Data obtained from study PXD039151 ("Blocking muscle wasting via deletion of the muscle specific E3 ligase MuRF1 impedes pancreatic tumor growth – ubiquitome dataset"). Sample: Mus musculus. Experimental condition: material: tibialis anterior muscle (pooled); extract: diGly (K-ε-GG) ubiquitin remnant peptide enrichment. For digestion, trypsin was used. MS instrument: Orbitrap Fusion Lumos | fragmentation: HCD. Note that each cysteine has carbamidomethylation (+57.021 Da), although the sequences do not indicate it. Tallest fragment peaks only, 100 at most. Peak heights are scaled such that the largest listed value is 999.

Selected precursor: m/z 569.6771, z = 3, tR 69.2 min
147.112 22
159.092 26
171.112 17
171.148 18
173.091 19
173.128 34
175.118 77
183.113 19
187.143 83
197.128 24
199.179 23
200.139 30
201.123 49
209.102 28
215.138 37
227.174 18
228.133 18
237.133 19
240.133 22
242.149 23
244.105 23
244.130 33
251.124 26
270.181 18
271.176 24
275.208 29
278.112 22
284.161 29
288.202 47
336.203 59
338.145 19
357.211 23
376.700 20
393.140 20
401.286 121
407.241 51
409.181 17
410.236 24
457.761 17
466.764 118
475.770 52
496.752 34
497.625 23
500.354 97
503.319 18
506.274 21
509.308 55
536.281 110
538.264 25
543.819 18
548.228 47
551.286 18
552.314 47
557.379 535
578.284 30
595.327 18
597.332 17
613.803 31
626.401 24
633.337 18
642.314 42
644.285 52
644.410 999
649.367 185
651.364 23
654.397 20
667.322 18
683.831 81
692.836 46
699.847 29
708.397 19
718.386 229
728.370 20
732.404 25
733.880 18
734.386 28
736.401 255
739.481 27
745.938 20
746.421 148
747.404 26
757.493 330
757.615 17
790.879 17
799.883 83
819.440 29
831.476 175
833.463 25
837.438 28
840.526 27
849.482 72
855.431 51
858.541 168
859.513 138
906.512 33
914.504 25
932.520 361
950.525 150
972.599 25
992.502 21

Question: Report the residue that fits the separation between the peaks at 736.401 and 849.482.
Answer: The step is 113.081; leucine or isoleucine (L/I) has residue mass 113.084 and matches it.

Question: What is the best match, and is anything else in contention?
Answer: {"VVHAELSLTLSGVLLR": 0.99}

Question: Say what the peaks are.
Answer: 171.148 -> a2, 173.128 -> internal-LS-CO, 175.118 -> y1, 183.113 -> internal-LS-H2O, 187.143 -> internal-LT-CO, 197.128 -> internal-LT-H2O, 199.179 -> internal-LL-CO, 201.123 -> internal-LS, 209.102 -> internal-HA, 215.138 -> internal-LT, 227.174 -> internal-LL, 237.133 -> internal-VH, 244.130 -> internal-SGV, 270.181 -> internal-GVL, 271.176 -> y2-NH3, 288.202 -> y2, 336.203 -> b3, 338.145 -> internal-HAE, 357.211 -> internal-LSGV, 401.286 -> y3, 407.241 -> b4, 466.764 -> b9-H2O^2, 475.770 -> b9^2, 500.354 -> y4, 536.281 -> b5, 557.379 -> y5, 595.327 -> b12-H2O^2, 626.401 -> y6-H2O, 644.410 -> y6, 649.367 -> b6, 718.386 -> b7-H2O, 736.401 -> b7, 739.481 -> y7-H2O, 745.938 -> y14-H2O^2, 746.421 -> y14-NH3^2, 757.493 -> y7, 831.476 -> b8-H2O, 840.526 -> y8-H2O, 849.482 -> b8, 858.541 -> y8, 932.520 -> b9-H2O, 950.525 -> b9